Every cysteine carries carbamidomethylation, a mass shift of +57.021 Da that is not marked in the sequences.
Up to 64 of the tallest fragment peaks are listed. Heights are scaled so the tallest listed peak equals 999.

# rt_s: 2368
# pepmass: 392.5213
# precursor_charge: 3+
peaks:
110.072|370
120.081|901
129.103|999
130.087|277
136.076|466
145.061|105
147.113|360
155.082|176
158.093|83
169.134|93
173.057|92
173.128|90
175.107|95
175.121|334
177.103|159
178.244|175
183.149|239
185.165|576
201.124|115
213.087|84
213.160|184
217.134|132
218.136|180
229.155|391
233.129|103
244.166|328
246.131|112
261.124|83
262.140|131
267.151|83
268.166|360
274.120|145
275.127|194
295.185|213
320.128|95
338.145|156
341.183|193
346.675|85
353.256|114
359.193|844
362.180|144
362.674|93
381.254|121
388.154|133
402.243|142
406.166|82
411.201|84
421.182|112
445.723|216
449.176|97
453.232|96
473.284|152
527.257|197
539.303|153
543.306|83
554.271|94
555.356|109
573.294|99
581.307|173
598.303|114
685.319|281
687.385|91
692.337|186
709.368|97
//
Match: DGFFQEAHPK (confident)
Modified residues: none
Molecular formula: C54H74N14O16
Precursor mass error: +1.1 ppm
Matched intensity: 33%
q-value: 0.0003
Order taken from the database: D1-G2, E6-H8
Peak assignments: 110.072 [imm(H)], 120.081 [imm(F)], 129.103 [y1-H2O+], 130.087 [y1-NH3+], 145.061 [a2+], 147.113 [y1+], 173.057 [b2+], 244.166 [y2+], 320.128 [b3+], 338.145 [int(EAH)], 346.675 [y6-NH3++], 449.176 [b4-H2O+], 581.307 [y5+], 692.337 [y6-NH3+], 709.368 [y6+]

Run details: Sample organism: Moorella thermoacetica ATCC 39073. Cleaved with trypsin. Which instrument and fragmentation? Orbitrap Fusion Lumos and HCD.